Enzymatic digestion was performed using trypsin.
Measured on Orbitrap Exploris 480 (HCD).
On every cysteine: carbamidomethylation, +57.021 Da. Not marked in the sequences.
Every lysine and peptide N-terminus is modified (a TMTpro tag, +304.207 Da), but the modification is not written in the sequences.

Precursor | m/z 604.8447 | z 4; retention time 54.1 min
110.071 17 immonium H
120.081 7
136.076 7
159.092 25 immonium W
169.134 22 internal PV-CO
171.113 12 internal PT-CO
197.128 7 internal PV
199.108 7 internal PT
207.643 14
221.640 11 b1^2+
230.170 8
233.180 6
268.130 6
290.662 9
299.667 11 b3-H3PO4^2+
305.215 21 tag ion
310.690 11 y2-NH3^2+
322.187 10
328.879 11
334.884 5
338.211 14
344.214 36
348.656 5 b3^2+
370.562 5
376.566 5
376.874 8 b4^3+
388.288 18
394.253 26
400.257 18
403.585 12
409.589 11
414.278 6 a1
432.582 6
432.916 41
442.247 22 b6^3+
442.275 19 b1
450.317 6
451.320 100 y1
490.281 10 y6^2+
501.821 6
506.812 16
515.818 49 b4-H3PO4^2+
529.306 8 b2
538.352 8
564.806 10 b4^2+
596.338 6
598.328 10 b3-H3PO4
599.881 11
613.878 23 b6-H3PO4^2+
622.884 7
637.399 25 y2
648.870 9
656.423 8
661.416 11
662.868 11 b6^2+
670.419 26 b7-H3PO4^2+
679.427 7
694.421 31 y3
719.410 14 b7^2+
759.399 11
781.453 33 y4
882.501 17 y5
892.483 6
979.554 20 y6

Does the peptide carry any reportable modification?
Yes, the peptide has phosphorylation on S3.

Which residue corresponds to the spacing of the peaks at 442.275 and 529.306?
Observed 87.031, residue mass 87.032, matched to serine (S).

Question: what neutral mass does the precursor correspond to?
The calculation (m/z − 1.00728) × 4 returns 2415.350 Da.

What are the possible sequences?
HSS(ph)KPVLPTSGWK
Reliability: probable
Could also be: none in contention

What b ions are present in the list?
b1, b2, b3, b4, b6 and b7.

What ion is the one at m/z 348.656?
The identity of the m/z 348.656 peak is b3^2+: the first 3 residues (HSS), charge 2+.